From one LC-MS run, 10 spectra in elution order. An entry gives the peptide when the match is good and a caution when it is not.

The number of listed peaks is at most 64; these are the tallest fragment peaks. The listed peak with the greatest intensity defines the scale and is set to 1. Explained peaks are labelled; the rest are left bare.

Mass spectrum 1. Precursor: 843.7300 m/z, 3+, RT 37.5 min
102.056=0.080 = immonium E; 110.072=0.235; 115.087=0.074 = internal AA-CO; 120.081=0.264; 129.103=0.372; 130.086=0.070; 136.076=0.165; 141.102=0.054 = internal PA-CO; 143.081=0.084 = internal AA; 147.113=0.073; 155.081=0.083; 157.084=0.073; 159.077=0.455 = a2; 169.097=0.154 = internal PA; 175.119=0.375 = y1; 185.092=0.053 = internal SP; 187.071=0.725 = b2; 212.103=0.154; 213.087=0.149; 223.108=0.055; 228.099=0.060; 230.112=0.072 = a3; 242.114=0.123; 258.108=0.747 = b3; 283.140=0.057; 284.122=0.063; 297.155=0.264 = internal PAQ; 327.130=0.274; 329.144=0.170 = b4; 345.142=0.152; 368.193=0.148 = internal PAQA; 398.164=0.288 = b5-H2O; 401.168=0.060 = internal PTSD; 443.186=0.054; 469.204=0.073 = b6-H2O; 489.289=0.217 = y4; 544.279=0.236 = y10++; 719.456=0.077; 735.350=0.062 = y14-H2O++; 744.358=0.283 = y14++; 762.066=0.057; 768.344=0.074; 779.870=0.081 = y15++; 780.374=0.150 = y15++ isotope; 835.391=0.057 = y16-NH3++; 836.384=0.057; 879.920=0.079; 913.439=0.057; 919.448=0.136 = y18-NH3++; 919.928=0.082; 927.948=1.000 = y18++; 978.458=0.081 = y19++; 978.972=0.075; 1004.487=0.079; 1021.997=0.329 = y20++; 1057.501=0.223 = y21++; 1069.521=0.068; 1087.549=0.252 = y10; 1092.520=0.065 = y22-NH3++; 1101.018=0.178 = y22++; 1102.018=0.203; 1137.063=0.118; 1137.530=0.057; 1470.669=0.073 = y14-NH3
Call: DAAASASTPAQAPTSDSPVAEDASRR (prob. 90%)
PTMs: none
Calculated mass: 2528.1739 Da
Measured neutral mass: 2528.168 Da

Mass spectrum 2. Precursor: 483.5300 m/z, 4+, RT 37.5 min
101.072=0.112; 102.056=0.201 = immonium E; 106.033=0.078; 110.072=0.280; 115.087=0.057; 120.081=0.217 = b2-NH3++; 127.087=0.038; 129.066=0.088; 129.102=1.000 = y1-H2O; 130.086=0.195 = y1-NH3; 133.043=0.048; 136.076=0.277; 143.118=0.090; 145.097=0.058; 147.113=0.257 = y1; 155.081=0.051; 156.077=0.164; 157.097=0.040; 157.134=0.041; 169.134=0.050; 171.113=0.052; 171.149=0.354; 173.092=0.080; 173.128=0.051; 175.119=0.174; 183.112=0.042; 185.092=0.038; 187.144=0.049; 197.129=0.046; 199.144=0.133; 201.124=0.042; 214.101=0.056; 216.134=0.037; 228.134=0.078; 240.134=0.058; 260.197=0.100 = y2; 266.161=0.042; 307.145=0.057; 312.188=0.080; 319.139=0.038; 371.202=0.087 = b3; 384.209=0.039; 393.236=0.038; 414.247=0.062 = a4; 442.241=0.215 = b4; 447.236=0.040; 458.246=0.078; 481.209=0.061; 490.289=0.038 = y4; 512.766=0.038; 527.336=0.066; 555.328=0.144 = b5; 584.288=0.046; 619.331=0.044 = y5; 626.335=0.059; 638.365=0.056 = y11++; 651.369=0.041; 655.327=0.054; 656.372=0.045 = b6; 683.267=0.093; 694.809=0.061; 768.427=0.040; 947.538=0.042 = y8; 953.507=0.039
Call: VRDALTAEKSKIETEIK (prob. 90%)
PTMs: none
Calculated mass: 1930.0735 Da
Measured neutral mass: 1930.091 Da

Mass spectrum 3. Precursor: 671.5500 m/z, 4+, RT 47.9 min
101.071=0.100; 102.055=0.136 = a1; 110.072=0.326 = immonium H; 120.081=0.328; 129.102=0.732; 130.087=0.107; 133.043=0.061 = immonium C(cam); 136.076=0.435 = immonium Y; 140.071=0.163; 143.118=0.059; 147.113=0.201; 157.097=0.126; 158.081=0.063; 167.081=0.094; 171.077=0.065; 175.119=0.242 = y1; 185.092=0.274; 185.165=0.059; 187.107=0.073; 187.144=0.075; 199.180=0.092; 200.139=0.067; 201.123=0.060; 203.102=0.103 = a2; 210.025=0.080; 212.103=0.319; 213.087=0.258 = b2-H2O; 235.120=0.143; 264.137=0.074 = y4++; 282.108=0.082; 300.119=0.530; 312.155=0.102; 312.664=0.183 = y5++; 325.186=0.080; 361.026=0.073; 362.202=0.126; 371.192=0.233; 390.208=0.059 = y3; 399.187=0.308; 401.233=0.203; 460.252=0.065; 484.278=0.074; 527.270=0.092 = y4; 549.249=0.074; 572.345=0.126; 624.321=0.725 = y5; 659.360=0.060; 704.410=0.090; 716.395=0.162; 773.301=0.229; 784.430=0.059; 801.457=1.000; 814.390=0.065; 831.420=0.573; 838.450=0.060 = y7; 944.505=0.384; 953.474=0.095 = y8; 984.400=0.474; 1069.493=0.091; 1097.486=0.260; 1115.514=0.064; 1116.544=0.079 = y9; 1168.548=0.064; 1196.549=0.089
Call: ETPN(deam)IC(cam)PHSGENTEYDTIPHTNR (prob. 35%); else ETPNIC(cam)PHSGEN(deam)TEYDTIPHTNR (prob. 25%); else ETPNIC(cam)PHSGENTEYDTIPHTNR at M+1 (prob. 25%)
Measured neutral mass: 2682.171 Da

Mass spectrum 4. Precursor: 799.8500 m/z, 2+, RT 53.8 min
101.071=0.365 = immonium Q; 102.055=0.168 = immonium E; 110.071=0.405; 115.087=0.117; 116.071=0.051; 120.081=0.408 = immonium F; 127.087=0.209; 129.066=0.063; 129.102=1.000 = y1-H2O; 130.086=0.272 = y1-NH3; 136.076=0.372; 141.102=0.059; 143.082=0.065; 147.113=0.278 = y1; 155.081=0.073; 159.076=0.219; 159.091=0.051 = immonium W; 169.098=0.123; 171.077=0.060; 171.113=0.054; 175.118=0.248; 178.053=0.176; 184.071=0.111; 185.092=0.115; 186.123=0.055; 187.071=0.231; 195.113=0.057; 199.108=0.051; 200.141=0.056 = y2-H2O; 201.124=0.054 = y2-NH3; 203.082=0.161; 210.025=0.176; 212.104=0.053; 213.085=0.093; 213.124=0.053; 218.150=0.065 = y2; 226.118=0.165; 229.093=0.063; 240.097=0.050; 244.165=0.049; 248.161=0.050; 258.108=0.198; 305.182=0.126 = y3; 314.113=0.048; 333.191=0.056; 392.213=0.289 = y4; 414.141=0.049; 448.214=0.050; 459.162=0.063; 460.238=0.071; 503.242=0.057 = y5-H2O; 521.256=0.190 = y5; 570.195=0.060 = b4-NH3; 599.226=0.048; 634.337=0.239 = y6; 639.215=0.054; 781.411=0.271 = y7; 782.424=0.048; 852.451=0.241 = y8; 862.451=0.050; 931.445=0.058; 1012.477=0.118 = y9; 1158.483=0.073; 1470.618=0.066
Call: (carb)-QWN(deam)NC(cam)AFLESSAK (prob. 45%); else (carb)-Q(deam)WNNC(cam)AFLESSAK (prob. 25%); else (carb)-QWNN(deam)C(cam)AFLESSAK (prob. 25%)
The fragments leave the site open.
Measured neutral mass: 1597.685 Da

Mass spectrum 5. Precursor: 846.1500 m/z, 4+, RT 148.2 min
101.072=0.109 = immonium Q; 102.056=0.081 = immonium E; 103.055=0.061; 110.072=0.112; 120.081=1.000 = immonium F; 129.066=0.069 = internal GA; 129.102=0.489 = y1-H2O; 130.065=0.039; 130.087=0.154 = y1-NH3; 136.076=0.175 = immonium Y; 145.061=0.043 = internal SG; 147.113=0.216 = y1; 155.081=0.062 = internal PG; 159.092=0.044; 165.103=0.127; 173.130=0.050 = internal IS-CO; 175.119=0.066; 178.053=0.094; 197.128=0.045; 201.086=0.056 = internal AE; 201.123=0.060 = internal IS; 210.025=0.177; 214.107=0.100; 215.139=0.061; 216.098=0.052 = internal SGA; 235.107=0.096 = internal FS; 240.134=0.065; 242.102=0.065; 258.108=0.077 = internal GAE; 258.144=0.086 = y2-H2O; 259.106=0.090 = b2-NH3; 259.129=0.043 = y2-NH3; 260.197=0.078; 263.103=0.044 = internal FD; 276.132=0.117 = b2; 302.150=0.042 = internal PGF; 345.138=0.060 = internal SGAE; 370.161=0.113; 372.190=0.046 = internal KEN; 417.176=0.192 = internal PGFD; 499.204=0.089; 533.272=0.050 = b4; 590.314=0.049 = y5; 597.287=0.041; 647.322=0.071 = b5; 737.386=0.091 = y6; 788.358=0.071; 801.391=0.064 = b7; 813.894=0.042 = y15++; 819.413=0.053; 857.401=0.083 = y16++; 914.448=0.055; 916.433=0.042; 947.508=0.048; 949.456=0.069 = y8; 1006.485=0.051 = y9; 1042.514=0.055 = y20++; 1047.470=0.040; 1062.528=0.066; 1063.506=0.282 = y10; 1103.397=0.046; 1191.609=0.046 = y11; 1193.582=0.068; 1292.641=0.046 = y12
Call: FQKENPGFDFSGAEISGNYTKGGPDFSNLEK at M+1 (prob. 90%)
PTMs: none
Calculated mass: 3379.5633 Da
Measured neutral mass: 3380.571 Da (M+1 peak)

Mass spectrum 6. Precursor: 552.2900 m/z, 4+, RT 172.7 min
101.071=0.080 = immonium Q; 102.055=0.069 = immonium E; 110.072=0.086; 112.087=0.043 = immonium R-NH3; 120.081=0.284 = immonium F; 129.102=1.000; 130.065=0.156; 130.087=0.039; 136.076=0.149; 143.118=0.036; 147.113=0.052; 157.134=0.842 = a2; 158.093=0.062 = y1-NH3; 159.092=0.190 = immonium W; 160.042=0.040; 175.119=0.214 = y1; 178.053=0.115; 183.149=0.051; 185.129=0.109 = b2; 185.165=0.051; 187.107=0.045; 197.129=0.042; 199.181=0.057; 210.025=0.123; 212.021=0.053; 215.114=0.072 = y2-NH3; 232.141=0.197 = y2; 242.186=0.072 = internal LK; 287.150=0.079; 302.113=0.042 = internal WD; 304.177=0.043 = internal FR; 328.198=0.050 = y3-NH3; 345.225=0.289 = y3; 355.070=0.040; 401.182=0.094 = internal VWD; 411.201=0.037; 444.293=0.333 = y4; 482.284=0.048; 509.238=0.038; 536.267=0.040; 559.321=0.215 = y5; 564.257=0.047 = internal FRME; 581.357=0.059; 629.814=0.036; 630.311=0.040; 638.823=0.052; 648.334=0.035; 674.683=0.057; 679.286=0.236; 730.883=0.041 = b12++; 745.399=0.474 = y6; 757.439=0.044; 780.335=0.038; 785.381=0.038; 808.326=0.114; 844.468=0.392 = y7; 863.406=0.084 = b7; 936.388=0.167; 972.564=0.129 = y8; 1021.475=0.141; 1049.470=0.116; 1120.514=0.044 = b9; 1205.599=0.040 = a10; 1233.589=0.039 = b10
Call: AIFRMEDEQLKVWDVIGR at M+1 (prob. 90%)
PTMs: none
Calculated mass: 2204.1412 Da
Measured neutral mass: 2205.131 Da (M+1 peak)

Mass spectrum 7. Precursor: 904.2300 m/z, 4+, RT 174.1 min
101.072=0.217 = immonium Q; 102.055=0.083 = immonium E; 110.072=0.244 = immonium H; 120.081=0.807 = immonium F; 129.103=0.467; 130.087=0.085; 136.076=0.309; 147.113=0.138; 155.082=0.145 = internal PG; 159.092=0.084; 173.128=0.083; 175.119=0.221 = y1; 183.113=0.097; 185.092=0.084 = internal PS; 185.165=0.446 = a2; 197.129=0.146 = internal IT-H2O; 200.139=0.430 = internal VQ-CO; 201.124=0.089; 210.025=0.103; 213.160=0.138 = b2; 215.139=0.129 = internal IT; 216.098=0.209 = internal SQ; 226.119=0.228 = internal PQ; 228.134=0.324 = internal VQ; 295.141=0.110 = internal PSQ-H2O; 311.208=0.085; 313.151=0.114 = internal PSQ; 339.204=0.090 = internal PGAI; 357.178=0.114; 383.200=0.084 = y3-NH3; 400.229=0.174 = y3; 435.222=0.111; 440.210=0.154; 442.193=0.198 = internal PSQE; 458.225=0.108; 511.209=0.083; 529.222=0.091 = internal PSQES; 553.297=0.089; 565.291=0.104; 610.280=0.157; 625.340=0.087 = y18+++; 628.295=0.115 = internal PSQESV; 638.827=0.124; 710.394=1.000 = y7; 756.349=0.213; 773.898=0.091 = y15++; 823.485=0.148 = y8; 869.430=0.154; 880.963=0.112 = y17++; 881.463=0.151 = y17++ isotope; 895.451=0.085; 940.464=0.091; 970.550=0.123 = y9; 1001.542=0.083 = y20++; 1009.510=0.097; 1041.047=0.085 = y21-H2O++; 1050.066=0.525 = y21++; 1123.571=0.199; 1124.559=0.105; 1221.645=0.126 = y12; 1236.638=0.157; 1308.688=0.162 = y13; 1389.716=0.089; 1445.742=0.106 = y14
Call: VIPSQESVQLASQFPGAITLTHSGGHFIPAAAPQR at M+1 (prob. 90%)
PTMs: none
Calculated mass: 3611.8849 Da
Measured neutral mass: 3612.891 Da (M+1 peak)

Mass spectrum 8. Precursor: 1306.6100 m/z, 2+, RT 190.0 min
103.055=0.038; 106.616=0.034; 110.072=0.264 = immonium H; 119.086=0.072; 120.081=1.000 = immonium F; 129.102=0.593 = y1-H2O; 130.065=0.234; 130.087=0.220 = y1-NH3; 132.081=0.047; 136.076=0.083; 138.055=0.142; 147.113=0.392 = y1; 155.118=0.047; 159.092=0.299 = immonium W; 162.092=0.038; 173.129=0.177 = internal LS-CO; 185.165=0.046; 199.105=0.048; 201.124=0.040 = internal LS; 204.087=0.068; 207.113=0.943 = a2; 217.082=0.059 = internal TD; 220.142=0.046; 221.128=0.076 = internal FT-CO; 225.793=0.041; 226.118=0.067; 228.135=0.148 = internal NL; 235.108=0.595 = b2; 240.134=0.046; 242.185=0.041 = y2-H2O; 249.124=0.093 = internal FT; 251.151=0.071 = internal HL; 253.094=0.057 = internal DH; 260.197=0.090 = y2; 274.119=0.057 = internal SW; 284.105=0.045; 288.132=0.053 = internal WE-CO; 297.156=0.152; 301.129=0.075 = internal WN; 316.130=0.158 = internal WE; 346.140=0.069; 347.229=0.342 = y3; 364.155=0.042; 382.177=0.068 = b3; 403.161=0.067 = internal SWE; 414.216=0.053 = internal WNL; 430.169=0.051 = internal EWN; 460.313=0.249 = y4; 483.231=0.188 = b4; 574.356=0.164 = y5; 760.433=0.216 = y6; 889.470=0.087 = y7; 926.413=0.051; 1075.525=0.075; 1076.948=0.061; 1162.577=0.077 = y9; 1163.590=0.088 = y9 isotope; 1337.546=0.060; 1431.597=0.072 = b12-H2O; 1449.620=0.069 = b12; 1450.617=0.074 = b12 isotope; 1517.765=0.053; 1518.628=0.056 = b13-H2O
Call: SFFTDDDKQDHLSWEWNLSIK at M+1 (prob. 75%); else SFFTDDDKQ(deam)DHLSWEWNLSIK (prob. 15%)
Either deamidation, or the instrument picked a heavier isotope.
Measured neutral mass: 2611.205 Da (M+1 peak)

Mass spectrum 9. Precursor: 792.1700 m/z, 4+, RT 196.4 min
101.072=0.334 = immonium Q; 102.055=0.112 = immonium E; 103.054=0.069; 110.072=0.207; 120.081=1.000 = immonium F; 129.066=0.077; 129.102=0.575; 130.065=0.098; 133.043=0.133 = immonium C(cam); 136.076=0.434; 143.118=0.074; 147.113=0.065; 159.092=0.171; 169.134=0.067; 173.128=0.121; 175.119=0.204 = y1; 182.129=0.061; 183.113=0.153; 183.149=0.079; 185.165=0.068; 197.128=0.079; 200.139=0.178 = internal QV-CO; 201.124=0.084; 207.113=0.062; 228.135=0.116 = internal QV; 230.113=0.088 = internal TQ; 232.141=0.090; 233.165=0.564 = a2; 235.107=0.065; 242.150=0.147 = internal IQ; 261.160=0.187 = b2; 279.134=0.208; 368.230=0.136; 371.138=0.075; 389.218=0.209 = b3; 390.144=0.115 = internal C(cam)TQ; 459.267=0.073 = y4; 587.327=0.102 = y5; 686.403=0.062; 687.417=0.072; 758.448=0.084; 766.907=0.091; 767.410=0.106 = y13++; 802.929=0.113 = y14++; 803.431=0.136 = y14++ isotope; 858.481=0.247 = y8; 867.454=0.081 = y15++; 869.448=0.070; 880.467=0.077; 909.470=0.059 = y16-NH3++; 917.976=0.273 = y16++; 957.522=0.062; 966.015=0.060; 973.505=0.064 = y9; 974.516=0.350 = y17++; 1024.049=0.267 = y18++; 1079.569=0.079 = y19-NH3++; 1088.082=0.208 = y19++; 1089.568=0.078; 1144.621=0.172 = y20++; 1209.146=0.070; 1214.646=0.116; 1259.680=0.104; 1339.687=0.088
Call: FIQVC(cam)TQLQVLTEAFREKDTAVQGNIR at M+1 (prob. 75%); else FIQVC(cam)TQ(deam)LQVLTEAFREKDTAVQGNIR (prob. 15%)
Either deamidation, or the instrument picked a heavier isotope.
Measured neutral mass: 3164.651 Da (M+1 peak)

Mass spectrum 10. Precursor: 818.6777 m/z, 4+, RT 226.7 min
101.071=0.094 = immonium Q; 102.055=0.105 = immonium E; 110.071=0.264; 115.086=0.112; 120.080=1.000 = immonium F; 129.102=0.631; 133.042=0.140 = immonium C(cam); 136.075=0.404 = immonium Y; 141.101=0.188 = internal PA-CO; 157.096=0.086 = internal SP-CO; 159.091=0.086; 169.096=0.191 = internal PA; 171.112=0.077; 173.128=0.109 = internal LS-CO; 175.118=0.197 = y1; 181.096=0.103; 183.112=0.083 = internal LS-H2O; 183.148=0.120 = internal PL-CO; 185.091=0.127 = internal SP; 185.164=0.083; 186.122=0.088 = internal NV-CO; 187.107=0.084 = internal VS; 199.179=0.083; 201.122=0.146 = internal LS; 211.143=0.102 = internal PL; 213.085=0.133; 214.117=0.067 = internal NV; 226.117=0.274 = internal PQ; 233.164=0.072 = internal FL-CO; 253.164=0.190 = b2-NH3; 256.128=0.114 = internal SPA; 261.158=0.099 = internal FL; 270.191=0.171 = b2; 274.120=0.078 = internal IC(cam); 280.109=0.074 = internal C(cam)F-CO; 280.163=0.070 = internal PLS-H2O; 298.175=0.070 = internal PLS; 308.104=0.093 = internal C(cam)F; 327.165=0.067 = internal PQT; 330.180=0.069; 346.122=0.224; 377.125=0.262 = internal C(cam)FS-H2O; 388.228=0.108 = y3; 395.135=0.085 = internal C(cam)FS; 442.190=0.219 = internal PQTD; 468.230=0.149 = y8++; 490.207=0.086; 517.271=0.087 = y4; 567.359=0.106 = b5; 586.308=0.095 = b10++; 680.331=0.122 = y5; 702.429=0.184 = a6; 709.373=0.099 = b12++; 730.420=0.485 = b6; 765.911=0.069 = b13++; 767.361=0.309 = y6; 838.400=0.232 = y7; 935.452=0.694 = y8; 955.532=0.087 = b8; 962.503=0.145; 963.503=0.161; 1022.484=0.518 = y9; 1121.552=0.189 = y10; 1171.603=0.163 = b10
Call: LRPLSYPQTDVFLIC(cam)FSLVSPASYENVR (prob. 99%)
PTMs: carbamidomethylation on C15
Calculated mass: 3270.6747 Da
Measured neutral mass: 3270.682 Da

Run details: Source species: Homo sapiens. The study maps proteome changes in primary human peripheral blood mononuclear cells after inflammatory stimulation and after additional treatment with the anti-inflammatory drug dexamethasone. This dataset holds only the cytoplasmic protein fractions of stimulated, dexamethasone-treated cells from three donors, each measured in several runs. Recorded for this sample: material: peripheral blood mononuclear cells; treatment: inflammatory stimulation plus dexamethasone; extract: cytoplasmic proteins. The enzyme used for digestion was trypsin. Fragmentation technique: HCD.